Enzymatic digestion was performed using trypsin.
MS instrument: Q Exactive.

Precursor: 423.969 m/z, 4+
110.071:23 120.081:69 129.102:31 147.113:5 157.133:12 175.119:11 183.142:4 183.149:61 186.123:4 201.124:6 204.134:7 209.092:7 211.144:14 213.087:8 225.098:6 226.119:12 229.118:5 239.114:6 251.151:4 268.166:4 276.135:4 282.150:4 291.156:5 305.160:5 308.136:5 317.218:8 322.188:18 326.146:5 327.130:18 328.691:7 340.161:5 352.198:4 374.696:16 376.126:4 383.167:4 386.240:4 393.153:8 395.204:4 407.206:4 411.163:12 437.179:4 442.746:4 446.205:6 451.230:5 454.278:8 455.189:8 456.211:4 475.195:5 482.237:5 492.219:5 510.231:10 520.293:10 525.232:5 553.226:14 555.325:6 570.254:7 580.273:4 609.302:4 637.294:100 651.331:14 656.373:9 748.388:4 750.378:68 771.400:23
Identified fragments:
110.071  immonium H
129.102  y1-H2O
147.113  y1
186.123  y2-H2O
204.134  y2
317.218  y3
328.691  y6^2
383.167  a4
393.153  b4-H2O
411.163  b4
442.746  y8^2
454.278  y4
482.237  a5
492.219  b5-H2O
510.231  b5
555.325  y5
609.302  b6
656.373  y6
771.400  y7
Best hit: DGTHVVEALDTTHIGK
Reliability: confident, 99%
Also possible: none in contention
Mods: none; Residues whose order the peaks leave open: D1-H4, E7-A8